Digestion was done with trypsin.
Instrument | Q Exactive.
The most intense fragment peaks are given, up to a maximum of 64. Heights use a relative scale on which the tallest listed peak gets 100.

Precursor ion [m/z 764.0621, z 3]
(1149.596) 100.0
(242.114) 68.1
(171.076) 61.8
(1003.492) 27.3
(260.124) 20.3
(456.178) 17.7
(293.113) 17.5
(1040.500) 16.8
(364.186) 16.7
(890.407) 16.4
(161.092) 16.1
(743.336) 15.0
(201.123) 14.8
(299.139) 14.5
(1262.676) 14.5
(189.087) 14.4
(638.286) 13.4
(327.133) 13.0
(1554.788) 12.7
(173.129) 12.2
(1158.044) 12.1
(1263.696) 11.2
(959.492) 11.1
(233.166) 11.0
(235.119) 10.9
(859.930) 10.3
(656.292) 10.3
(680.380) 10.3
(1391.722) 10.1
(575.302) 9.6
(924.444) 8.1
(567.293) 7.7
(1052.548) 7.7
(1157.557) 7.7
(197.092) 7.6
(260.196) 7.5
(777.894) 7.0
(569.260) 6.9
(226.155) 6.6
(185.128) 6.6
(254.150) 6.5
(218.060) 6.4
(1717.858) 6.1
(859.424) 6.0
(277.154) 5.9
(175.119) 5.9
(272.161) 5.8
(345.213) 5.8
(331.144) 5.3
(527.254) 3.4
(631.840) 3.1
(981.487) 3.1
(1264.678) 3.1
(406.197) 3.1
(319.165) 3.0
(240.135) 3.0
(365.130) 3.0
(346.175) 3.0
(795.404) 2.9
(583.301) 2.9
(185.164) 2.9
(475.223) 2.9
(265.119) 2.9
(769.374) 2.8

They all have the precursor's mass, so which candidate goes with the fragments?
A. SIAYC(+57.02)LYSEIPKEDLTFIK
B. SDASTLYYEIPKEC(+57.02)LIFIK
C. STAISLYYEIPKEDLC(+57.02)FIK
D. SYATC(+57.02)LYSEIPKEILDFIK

Candidate C. Counting the matched b and y ions gives 4 for A, 1 for B, 18 for C and 1 for D.

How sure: 0.99
Peak labels: 161.09 a2+; 171.08 b2-H2O+; 173.13 int IS-CO; 185.13 int AI; 189.09 b2+; 201.12 int IS; 226.16 int PK; 242.11 b3-H2O+; 254.15 int AIS-H2O; 260.12 b3+; 260.20 y2+; 265.12 int YE-CO; 272.16 int AIS; 277.15 int LY; 293.11 int YE; 299.14 int YY-CO; 327.13 int YY; 346.18 int SLY-H2O; 364.19 int SLY; 406.20 int YEI; 456.18 int YYE; 567.29 y4+; 569.26 int LYYE; 575.30 y9++; 631.84 y10++; 680.38 y5+; 743.34 int PKEDLC(+57.02); 769.37 y12-NH3++; 777.89 y12++; 795.40 y6+; 859.42 y13++; 859.93 y13++ isotope; 924.44 y7+; 959.49 y15++; 1052.55 y8+; 1149.60 y9+; 1262.68 y10+; 1391.72 y11+; 1554.79 y12+; 1717.86 y13+